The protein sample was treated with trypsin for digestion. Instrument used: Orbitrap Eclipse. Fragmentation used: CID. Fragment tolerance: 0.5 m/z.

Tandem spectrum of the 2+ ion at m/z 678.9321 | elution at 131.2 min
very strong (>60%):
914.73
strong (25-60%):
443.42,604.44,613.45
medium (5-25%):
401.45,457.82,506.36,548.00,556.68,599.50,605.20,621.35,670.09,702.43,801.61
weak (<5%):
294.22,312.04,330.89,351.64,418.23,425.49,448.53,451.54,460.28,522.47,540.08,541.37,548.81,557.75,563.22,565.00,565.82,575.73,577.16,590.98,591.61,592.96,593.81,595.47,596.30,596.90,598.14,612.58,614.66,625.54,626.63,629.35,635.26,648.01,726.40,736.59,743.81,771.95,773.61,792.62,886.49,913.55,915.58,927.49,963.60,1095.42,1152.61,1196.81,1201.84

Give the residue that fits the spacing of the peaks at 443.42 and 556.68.
The residue mass of leucine or isoleucine (L/I) is 113.08, which matches the gap of 113.26.

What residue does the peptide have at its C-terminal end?
Leucine or isoleucine, L/I.

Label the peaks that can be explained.
b4^2: 401.45
y4: 443.42
b5^2: 457.82
b7-H2O^2: 548.00
y5: 556.68
y5 M+1: 557.75
b8-H2O^2: 604.44
b8^2: 613.45
parent-H2O^2: 670.09
b3: 702.43
a4: 773.61
y7: 792.62
b4: 801.61
b5: 914.73
b5 M+1: 915.58

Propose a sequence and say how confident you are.
#1 [+304.2071]-LFHVLPTLL (confidence 99%)